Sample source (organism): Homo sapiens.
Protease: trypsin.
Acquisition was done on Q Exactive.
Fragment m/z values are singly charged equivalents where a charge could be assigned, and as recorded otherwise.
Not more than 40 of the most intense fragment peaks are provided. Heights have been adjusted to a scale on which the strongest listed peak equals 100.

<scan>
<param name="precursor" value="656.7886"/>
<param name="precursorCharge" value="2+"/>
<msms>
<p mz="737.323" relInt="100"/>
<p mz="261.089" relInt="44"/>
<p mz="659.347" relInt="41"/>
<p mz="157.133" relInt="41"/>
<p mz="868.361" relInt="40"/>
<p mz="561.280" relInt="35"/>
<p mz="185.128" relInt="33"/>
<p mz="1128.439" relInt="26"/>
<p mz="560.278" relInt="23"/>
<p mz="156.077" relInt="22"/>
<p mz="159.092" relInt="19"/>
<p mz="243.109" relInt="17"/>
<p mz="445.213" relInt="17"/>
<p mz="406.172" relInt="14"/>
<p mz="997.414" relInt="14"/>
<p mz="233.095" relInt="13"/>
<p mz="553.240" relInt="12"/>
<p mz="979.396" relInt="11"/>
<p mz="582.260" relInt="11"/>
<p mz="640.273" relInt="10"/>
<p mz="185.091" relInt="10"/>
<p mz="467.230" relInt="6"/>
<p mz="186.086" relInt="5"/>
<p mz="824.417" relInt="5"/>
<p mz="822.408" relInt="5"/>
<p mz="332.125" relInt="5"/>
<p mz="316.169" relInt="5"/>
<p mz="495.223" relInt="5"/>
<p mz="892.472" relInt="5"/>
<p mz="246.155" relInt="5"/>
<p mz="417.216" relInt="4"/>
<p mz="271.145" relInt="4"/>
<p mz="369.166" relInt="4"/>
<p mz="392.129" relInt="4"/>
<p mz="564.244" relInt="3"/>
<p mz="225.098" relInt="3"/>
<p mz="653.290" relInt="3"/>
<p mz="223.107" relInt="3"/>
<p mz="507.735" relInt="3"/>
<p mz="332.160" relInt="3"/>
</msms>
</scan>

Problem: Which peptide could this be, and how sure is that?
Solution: AIMEMPSFYSH
Confidence in the match: 0.99
Runners-up: nothing close

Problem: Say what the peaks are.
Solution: 737.323 y6, 261.089 int. ME, 157.133 a2, 868.361 y7, 185.128 b2, 1128.439 y9, 156.077 y1, 243.109 y2, 445.213 b4, 406.172 y3, 997.414 y8, 233.095 int. ME-CO, 553.240 y4, 979.396 y8-H2O, 582.260 int. PSFYS, 640.273 y5, 185.091 int. PS, 316.169 b3, 495.223 int. PSFY, 417.216 a4, 369.166 y6++, 392.129 int. MEM, 225.098 y2-H2O, 332.160 int. PSF

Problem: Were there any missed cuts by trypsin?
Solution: Count: 0.

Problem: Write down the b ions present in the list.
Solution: b2, b3 and b4.